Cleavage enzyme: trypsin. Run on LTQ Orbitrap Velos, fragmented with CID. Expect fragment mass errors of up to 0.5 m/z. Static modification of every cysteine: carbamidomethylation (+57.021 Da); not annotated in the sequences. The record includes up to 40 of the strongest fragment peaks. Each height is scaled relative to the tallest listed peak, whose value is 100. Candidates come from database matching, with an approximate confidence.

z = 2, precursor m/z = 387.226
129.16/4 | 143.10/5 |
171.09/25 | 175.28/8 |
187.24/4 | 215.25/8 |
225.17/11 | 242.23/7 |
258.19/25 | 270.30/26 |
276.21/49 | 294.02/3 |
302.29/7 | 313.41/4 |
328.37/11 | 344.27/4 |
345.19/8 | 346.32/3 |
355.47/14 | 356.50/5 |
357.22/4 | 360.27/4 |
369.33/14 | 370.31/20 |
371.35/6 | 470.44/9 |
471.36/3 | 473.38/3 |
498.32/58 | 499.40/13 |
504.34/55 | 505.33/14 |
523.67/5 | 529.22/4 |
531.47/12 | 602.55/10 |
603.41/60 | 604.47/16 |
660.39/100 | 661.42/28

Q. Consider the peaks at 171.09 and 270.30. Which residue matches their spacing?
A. The spacing comes out at 99.21. That corresponds to valine (V), residue mass 99.07.

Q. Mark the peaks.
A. 276.21 y2 | 504.34 y4 | 603.41 y5 | 302.29 y5++ | 660.39 y6 | 171.09 b2 | 270.30 b3 | 498.32 b5 | 129.16 y1-H2O | 258.19 y2-H2O | 143.10 a2 | 242.23 a3 | 499.40 b5 iso1 | 505.33 y4 iso1 | 604.47 y5 iso1 | 661.42 y6 iso1

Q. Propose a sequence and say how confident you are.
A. {"IGVLDEK": "good"}

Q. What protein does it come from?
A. Small ribosomal subunit protein uS4 (RpS9, Q5UAN5), residues 85 to 91.

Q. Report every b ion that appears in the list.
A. b2, b3 and b5.

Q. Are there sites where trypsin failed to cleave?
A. Zero missed sites.

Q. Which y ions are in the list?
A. y2, y4, y5 and y6.